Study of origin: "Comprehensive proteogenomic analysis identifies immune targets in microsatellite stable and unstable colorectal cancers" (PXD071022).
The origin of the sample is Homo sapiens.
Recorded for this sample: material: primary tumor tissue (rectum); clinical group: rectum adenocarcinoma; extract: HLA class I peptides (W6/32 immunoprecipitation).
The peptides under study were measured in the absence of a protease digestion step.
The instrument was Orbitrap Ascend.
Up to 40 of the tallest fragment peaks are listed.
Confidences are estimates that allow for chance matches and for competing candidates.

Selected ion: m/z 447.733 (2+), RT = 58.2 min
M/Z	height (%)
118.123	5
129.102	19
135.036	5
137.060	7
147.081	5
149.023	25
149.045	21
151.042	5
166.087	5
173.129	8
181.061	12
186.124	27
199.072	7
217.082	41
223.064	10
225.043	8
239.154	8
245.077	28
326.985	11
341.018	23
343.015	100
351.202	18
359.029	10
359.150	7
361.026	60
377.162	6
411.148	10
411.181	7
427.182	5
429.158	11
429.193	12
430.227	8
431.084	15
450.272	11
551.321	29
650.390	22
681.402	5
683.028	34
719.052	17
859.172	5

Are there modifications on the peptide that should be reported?
No.

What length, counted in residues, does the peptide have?
Residues: 8.

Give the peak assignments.
* 166.087 = y1
* 351.202 = y3
* 450.272 = y4
* 551.321 = y5
* 650.390 = y6
* 245.077 = b2
* 427.182 = b4-H2O
* 217.082 = a2

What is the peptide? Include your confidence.
DEVTVGKF - 99%

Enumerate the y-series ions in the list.
y1, y3, y4, y5 and y6.

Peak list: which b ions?
b2.